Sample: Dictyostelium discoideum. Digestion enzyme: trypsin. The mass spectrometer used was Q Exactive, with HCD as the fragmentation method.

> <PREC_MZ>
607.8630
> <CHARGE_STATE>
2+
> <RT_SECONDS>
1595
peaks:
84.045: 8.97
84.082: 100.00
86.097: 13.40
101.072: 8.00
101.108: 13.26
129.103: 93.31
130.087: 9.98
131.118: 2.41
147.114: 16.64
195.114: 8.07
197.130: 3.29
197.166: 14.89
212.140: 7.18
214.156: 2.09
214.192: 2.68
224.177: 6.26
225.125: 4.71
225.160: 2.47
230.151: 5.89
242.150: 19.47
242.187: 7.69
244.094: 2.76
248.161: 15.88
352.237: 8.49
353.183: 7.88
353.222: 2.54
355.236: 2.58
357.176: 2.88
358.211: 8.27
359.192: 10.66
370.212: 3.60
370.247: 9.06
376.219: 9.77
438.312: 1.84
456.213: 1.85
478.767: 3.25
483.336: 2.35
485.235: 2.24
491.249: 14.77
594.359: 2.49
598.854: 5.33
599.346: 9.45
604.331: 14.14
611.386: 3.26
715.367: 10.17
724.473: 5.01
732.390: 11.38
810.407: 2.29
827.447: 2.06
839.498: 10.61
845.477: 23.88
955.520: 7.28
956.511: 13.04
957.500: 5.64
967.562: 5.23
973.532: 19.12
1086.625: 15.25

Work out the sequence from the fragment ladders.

The uncharged mass of the precursor at m/z 607.8630 (2+) is 1213.711 Da.

y ladder as read from the C-terminus, with water plus a proton (19.018) as the base:
y1 147.114: +128.096 = K
y2 248.161: +101.047 = T
y3 376.219: +128.058 = Q
y4 491.249: +115.030 = D
y5 604.331: +113.082 = L/I
y6 732.390: +128.059 = Q
y7 845.477: +113.087 = L/I
y8 973.532: +128.055 = Q
y9 1086.625: +113.093 = L/I
Remainder from the last y ion to MH+: 128.09 = K

b ions, from the N-terminus, starting at a proton (1.007):
b2 242.187: +241.180 = a gap, perhaps K + L/I
b3 370.247: +128.060 = Q
b4 483.336: +113.089 = L/I
b5 611.386: +128.050 = Q
b6 724.473: +113.087 = L/I
b7 839.498: +115.025 = D
b8 967.562: +128.064 = Q
What is left from the last b ion to MH+ less water: 229.15 = a gap, perhaps K + T

The peptide in the match is KLQLQLDQTK, at 1213.703 Da by calculation. The masses do not tell L from I, so that choice is not read from the ladders.

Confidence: near certain
Identified fragments:
| m/z | ion |
|---|---|
| 84.045 | immonium Q-NH3 |
| 84.082 | immonium K-NH3 |
| 86.097 | immonium L/I |
| 101.072 | immonium Q |
| 101.108 | a1 |
| 129.103 | y1-H2O |
| 130.087 | y1-NH3 |
| 147.114 | y1 |
| 214.156 | LQ-CO internal |
| 214.192 | a2 |
| 224.177 | b2-H2O |
| 225.160 | b2-NH3 |
| 230.151 | y2-H2O |
| 242.150 | LQ internal |
| 242.187 | b2 |
| 244.094 | DQ internal |
| 248.161 | y2 |
| 352.237 | b3-H2O |
| 353.222 | b3-NH3 |
| 355.236 | LQL internal |
| 357.176 | QLD internal |
| 358.211 | y3-H2O |
| 359.192 | y3-NH3 |
| 370.212 | QLQ internal |
| 370.247 | b3 |
| 376.219 | y3 |
| 483.336 | b4 |
| 485.235 | QLDQ internal |
| 491.249 | y4 |
| 594.359 | b5-NH3 |
| 598.854 | parent-H2O^2+ |
| 599.346 | parent-NH3^2+ |
| 604.331 | y5 |
| 611.386 | b5 |
| 715.367 | y6-NH3 |
| 724.473 | b6 |
| 732.390 | y6 |
| 839.498 | b7 |
| 845.477 | y7 |
| 955.520 | y8-H2O |
| 956.511 | y8-NH3 |
| 967.562 | b8 |
| 973.532 | y8 |
| 1086.625 | y9 |